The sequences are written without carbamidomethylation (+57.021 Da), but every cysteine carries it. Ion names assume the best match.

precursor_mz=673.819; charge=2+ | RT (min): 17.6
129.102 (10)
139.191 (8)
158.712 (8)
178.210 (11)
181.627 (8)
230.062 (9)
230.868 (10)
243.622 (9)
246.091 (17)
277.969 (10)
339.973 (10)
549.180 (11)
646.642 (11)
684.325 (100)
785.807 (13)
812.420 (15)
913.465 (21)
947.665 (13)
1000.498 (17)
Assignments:
246.09 b2
684.33 y6
812.42 y7
913.47 y8
1000.50 y9
Candidate peptides:
#1 MNTSTKPSHMGR 0.90
Chemical formula: C53H91N19O18S2; Monoisotopic mass: 1345.6231 Da; Bond coverage: 5 of 11; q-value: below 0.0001; Protein match: Transcriptional regulator, XRE family (Fjoh_3628, A5FDT1); Neutral mass: 1345.623 Da

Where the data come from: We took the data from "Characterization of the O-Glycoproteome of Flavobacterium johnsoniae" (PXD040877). Organism: Flavobacterium johnsoniae UW101. Recorded for this sample: strain: UW101; extract: SDS-PAGE gel bands, trypsin digest. Protease for the digest: trypsin. Instrument: Orbitrap Fusion Lumos.